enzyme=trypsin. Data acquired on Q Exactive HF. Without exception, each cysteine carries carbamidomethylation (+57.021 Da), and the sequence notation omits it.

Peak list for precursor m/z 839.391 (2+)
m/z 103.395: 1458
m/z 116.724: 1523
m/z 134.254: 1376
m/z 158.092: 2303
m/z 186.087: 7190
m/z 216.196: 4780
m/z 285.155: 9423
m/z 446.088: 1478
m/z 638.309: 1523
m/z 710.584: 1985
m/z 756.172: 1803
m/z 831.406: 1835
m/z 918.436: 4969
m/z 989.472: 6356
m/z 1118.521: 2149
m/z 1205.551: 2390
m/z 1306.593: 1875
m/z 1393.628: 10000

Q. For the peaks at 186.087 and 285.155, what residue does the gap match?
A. Delta = 99.068; match: valine (V) (residue mass 99.068).

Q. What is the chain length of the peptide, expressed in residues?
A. A total of 17 residues.

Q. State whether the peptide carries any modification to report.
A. No, there is none to report.

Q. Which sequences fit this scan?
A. NAVSTSEASGQSNQAAR (near certain, 99%)

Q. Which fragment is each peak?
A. a2 = 158.09, b2 = 186.09, b3 = 285.16, y8 = 831.41, y9 = 918.44, y10 = 989.47, y11 = 1118.52, y12 = 1205.55, y13 = 1306.59, y14 = 1393.63

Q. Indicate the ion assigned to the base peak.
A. m/z 1393.628 is y14: the last 14 residues (STSEASGQSNQAAR), charge 1+.

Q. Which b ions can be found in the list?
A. b2 and b3.